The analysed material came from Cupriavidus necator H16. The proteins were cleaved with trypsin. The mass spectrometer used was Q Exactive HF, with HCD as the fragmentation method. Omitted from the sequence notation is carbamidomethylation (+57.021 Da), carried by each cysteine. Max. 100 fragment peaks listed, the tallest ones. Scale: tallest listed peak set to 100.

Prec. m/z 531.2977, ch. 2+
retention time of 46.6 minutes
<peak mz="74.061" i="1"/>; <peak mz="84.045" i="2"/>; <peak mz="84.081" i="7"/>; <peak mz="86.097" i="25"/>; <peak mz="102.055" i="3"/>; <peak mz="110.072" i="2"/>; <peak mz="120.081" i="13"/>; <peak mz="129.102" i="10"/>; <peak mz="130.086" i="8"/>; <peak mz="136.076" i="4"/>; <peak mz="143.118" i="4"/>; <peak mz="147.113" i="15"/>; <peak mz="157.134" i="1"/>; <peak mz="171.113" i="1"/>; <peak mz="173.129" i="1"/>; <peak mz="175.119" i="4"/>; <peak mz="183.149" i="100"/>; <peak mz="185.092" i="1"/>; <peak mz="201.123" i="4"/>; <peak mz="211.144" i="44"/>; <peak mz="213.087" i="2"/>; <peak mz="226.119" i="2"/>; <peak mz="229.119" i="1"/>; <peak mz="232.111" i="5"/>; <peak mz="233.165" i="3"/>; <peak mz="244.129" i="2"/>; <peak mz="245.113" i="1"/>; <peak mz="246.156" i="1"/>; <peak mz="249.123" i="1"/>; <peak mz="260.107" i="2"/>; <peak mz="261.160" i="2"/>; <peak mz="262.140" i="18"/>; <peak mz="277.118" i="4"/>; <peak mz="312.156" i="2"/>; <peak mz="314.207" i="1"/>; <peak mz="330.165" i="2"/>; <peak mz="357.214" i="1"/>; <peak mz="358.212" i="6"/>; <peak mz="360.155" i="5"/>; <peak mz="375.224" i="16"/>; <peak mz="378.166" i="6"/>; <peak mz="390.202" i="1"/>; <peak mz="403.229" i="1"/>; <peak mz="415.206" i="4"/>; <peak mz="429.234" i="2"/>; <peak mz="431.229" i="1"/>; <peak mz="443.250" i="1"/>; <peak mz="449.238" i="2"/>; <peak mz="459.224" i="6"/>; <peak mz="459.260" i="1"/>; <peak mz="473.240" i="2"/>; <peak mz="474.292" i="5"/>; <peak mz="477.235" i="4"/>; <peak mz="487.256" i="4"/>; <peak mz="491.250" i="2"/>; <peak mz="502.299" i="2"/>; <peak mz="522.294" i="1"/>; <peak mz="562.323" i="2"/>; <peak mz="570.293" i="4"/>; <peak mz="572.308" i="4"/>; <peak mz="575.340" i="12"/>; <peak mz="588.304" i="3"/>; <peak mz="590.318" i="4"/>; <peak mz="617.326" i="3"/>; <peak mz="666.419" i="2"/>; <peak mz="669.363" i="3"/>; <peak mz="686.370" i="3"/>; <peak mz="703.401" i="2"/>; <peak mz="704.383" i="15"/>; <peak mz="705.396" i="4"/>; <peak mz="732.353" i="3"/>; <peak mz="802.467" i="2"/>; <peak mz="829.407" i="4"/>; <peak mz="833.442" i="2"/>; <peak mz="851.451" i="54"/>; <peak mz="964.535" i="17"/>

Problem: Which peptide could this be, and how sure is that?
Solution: PLFETVLDK
Estimated confidence: 99%

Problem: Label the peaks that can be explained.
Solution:
74.061 → Imm-T
84.045 → Imm-E-H2O
84.081 → Imm-K-NH3
86.097 → Imm-L/I
102.055 → Imm-E
120.081 → Imm-F
129.102 → y1-H2O
130.086 → y1-NH3
147.113 → y1
173.129 → TV-CO internal
183.149 → a2
201.123 → TV internal
211.144 → b2
229.119 → LD internal
233.165 → LF-CO internal
244.129 → y2-H2O
245.113 → y2-NH3
249.123 → FE-CO internal
261.160 → LF internal
262.140 → y2
277.118 → FE internal
312.156 → ETV-H2O internal
314.207 → TVL internal
330.165 → ETV internal
357.214 → y3-H2O
358.212 → b3
360.155 → FET-H2O internal
375.224 → y3
378.166 → FET internal
390.202 → LFE internal
429.234 → TVLD internal
443.250 → ETVL internal
459.260 → a4
474.292 → y4
477.235 → FETV internal
487.256 → b4
491.250 → LFET internal
522.294 → precursor-H2O^2
570.293 → b5-H2O
575.340 → y5
588.304 → b5
669.363 → b6-H2O
686.370 → y6-H2O
704.383 → y6
833.442 → y7-H2O
851.451 → y7
964.535 → y8

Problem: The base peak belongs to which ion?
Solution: m/z 183.149 is assigned as a2, that is, the first 2 residues (PL), charge 1+, minus CO.

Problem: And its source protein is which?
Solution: Large ribosomal subunit assembly factor BipA (typA, Q0K9D1), residues 185 to 193.